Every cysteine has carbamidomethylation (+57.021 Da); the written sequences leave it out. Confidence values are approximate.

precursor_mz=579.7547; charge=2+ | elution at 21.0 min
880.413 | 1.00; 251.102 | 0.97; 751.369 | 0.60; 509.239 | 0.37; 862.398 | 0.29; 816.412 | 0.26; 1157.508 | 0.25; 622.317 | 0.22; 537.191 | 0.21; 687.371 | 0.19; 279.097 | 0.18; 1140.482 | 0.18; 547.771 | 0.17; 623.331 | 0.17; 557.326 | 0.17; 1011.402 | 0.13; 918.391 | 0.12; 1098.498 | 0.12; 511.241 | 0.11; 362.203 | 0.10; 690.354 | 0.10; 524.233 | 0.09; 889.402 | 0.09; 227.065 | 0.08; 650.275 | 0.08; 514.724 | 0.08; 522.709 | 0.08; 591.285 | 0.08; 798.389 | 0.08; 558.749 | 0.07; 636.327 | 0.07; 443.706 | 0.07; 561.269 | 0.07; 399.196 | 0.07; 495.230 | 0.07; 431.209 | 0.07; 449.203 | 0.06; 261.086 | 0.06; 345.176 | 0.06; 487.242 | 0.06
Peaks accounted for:
mz,ion
362.203,y3
509.239,y4
622.317,y5
751.369,y6
880.413,y7
279.097,b2
537.191,b4
650.275,b5
345.176,y3-NH3
687.371,y6-CH4SO
816.412,y7-CH4SO
862.398,y7-H2O
261.086,b2-H2O
251.102,a2
Best match: DYQ[+0.9840]ELM[+15.9949]NTK
Est. probability: 99%
Could also be: none found
Modifications: deamidation on Q3 and oxidation on M6; Chemical formula: C48H75N11O20S; Precursor error: +3.3 ppm; Backbone bonds with an ion: 5 of 8; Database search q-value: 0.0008; Protein: Keratin, type II cytoskeletal 1 (KRT1, P04264); Location: 464-472; Stretches of unproven order: D1-Y2, N7-K9

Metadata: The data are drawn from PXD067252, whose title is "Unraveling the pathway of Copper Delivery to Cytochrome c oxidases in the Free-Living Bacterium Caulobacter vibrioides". The material is from Caulobacter vibrioides NA1000. The proteins were cleaved with trypsin. What were the spectra measured on? timsTOF Pro.